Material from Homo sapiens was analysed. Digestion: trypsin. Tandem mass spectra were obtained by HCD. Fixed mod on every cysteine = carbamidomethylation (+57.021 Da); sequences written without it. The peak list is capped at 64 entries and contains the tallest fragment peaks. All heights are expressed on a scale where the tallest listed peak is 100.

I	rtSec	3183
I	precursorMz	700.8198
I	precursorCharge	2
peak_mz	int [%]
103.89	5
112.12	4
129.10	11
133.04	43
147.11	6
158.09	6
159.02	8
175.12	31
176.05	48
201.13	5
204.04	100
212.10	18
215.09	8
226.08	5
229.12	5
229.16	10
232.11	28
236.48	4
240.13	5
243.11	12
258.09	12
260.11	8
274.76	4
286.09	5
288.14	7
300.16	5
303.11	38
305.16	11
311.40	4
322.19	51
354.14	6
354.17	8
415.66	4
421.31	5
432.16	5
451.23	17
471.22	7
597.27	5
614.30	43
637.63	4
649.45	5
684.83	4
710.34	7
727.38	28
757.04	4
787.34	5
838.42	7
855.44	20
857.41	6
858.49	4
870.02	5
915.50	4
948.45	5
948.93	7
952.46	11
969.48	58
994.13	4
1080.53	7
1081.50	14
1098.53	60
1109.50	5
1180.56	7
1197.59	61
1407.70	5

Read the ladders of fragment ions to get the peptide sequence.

In neutral form, the 2+ precursor at m/z 700.8198 has a mass of 1399.625 Da.

y ladder, starting at 19.018 for water plus a proton, read from the C-terminus:
y1 175.12: +156.10 = R
y2 322.19: +147.07 = F
y3 451.23: +129.04 = E
y4 614.30: +163.07 = Y
y5 727.38: +113.08 = L/I
y6 855.44: +128.06 = Q
y7 969.48: +114.04 = N
y8 1098.53: +129.05 = E
y9 1197.59: +99.06 = V
From the final y ion to the whole peptide (MH+): 203.04 = C(+57.02) with the terminal +43.01

From the N-terminus, the b series, with one proton (1.007) as its origin:
b1 204.04: +203.03 = C(+57.02) with the terminal +43.01
b2 303.11: +99.07 = V
b3 432.16: +129.05 = E
b 787.34: +355.18 = unidentified residues

We match the spectrum to [Carbamyl]-CVENQIYEFR, calculated mass 1399.619 Da. The steps do not tell L from I, so the letters chosen there are not shown by the ladders.

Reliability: 0.99
Identified fragments:
mz,ion
204.04,b1
1197.59,y9
1098.53,y8
969.48,y7
322.19,y2
176.05,a1
614.30,y4
133.04,C(cam) immonium
303.11,b2
175.12,y1
727.38,y5
855.44,y6
451.23,y3
1081.50,y8-NH3
243.11,NQ internal
952.46,y7-NH3
305.16,y2-NH3
838.42,y6-NH3
1180.56,y9-NH3
471.22,VENQ internal
158.09,y1-NH3
432.16,b3
229.12,VE internal
597.27,y4-NH3
787.34,b6
201.13,VE-CO internal